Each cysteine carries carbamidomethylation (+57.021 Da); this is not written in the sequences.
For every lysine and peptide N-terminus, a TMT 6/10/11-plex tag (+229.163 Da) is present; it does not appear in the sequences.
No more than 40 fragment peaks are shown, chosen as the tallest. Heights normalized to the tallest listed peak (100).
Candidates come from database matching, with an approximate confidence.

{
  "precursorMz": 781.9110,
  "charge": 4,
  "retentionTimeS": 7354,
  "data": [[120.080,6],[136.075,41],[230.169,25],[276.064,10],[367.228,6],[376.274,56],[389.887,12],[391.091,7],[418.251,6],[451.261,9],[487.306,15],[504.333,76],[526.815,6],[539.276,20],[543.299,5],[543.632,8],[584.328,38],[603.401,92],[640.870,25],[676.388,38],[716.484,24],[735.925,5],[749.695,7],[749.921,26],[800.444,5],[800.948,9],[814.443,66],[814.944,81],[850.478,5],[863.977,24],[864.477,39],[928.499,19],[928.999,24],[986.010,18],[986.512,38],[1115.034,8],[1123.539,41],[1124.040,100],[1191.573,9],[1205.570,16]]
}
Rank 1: HGDGVKDIAFEVEDCDYIVQK
Confidence: 0.99
Modified residues: only the fixed ones; Elemental formula: C130[13C]12H221N30[15N]3O43S; Mass error: -0.2 ppm; Cleavages seen: 16 of 20; Protein: 4-hydroxyphenylpyruvate dioxygenase (HPD, A0ABI7Z1G3); Residues: 89-109; Taxon: Felis catus; Order not shown by the fragments: G2-D3, G4-K6, C15-D16
Annotated peaks:
  376.274 y1 +K
  504.333 y2 +Q
  603.401 y3 +V
  716.484 y4 +I
  367.228 b1 +H
  539.276 b3 +GD
  526.815 b6(2+) +GVK
  584.328 b7(2+) +D
  389.887 b7(3+)
  640.870 b8(2+) +I
  676.388 b9(2+) +A
  451.261 b9(3+)
  749.921 b10(2+) +F
  814.443 b11(2+) +E
  543.299 b11(3+)
  863.977 b12(2+) +V
  928.499 b13(2+) +E
  986.010 b14(2+) +D
  1123.539 b16(2+) +CD
  487.306 y2-17
  1115.034 b16-17(2+)
  276.064 int(DC)
  391.091 int(DCD)
  120.080 F immonium
  136.075 Y immonium
  230.169 cleaved tag
  543.632 b11(3+) iso1
  814.944 b11(2+) iso1
  864.477 b12(2+) iso1
  928.999 b13(2+) iso1
  986.512 b14(2+) iso1
  1124.040 b16(2+) iso1

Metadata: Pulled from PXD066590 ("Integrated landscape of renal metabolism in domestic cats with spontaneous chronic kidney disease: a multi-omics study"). The origin of the sample is Felis catus. Experimental condition: material: kidney cortex. The protein sample was treated with trypsin for digestion. The instrument in this experiment was Orbitrap Fusion Lumos.